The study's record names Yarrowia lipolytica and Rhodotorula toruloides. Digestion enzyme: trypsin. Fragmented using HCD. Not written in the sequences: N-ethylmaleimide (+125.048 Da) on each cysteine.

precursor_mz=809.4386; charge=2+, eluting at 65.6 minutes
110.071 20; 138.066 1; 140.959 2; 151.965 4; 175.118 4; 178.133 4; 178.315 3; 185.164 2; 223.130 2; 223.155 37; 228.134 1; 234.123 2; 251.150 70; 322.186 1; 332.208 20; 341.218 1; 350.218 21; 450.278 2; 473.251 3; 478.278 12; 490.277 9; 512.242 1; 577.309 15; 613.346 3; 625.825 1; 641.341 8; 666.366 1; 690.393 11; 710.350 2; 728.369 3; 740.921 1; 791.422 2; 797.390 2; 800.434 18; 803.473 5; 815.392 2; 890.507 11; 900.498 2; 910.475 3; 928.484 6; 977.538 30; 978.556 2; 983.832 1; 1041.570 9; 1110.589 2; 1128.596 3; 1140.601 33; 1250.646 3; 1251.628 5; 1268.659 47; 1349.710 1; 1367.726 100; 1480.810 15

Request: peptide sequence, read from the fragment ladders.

A precursor at m/z 809.4386 with charge 2+ means a neutral mass of 1616.863 Da.

y ions, from the C-terminus, starting at water plus a proton (19.018):
y1 175.118: +156.100 = R
y2 322.186: +147.068 = F
y4 490.277: +168.091 = possibly A + P
y5 577.309: +87.032 = S
y6 690.393: +113.084 = L/I
y7 803.473: +113.080 = L/I
y8 890.507: +87.034 = S
y9 977.538: +87.031 = S
y10 1140.601: +163.063 = Y
y11 1268.659: +128.058 = Q
y12 1367.726: +99.067 = V
y13 1480.810: +113.084 = L/I
Spacing between the final y ion and MH+: 137.06 = H

Here is the b series, read from the N-terminus and starting from a proton (1.007):
b2 251.150: +250.143 = possibly H + L/I
b3 350.218: +99.068 = V
b4 478.278: +128.060 = Q
b5 641.341: +163.063 = Y
b6 728.369: +87.028 = S
b8 928.484: +200.115 = possibly L/I + S, or T + V
b9 1041.570: +113.086 = L/I
b10 1128.596: +87.026 = S

These steps get as far as HLVQYSSLLS{168.091}FR, leaving the gaps open. Mass does not tell L from I, so L stands for either.

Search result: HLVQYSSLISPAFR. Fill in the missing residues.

PA accounts for the 168.091 gap (calc. 168.090).
Calculated mass 1616.867 Da; observed 1616.863 Da.

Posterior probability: 99%
Labelled peaks:
110.071,imm(H)
175.118,y1
223.155,a2
228.134,internal-VQ
251.150,b2
322.186,y2
332.208,b3-H2O
341.218,internal-LVQ
350.218,b3
450.278,a4
473.251,y4-NH3
478.278,b4
490.277,y4
577.309,y5
613.346,a5
625.825,y11-H2O^2
641.341,b5
690.393,y6
728.369,b6
797.390,b7-H2O
800.434,parent-H2O^2
803.473,y7
890.507,y8
910.475,b8-H2O
928.484,b8
977.538,y9
1041.570,b9
1110.589,b10-H2O
1128.596,b10
1140.601,y10
1250.646,y11-H2O
1251.628,y11-NH3
1268.659,y11
1349.710,y12-H2O
1367.726,y12
1480.810,y13